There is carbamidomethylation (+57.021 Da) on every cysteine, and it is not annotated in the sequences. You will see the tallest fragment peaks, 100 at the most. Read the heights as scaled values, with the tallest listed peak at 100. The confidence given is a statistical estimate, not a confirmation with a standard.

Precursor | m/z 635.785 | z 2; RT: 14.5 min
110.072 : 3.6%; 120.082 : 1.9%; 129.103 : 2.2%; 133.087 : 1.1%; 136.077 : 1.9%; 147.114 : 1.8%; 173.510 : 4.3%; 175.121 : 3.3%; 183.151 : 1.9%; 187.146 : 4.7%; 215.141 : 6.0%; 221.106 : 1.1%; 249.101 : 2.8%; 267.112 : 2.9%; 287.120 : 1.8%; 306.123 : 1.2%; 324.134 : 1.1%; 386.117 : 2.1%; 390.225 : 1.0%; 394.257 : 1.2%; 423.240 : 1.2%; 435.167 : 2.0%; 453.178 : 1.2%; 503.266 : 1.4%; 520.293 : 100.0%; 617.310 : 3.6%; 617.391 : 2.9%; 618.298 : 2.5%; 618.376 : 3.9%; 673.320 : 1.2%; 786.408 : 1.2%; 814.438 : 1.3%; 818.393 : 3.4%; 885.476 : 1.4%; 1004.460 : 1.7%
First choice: EHGEPLFSSHM, probability 80%
Observed mass: 1269.555 Da
Identified fragments:
110.072,imm(H)
120.082,imm(F)
249.101,b_2-18
267.112,b_2
287.120,y_2
306.123,b_3-18
324.134,b_3
435.167,b_4-18
453.178,b_4
818.393,y_7
1004.460,y_9

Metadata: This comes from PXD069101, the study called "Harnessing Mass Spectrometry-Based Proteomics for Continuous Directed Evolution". In terms of species, the sample is from Saccharomyces cerevisiae. Sample conditions: method: nano C18 LC, Orbitrap Fusion DDA, label-free. Cleavage enzyme: trypsin. Fragmentation was carried out by HCD.